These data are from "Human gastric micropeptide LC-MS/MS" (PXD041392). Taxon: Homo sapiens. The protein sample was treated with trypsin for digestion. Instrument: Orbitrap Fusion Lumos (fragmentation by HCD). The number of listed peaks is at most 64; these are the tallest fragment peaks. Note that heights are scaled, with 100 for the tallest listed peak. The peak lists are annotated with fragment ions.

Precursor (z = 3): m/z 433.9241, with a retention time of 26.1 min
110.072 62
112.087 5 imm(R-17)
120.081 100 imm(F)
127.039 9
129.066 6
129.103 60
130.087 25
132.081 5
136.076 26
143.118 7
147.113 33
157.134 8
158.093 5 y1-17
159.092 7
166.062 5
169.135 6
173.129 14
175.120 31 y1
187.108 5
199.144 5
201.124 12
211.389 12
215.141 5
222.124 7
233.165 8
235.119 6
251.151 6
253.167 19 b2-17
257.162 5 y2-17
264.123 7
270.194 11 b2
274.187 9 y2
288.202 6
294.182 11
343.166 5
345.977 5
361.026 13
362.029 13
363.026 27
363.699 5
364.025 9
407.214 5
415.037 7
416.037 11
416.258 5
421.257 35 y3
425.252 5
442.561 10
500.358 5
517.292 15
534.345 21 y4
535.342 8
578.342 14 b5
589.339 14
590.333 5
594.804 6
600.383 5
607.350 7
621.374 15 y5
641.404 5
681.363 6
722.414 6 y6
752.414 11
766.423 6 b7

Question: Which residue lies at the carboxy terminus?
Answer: R, that is, arginine.

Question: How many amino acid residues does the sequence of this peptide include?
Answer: Peptide length = 11 residues.

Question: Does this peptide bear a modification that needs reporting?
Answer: Modifications to report: none.

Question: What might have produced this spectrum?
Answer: LRPPNTSLFVR (99%)

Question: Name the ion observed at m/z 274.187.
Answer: The identity of the m/z 274.187 peak is y2: the last 2 residues (VR), charge 1+.

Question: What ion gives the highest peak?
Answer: The ion at m/z 120.081 is imm(F), corresponding to the immonium ion of phenylalanine.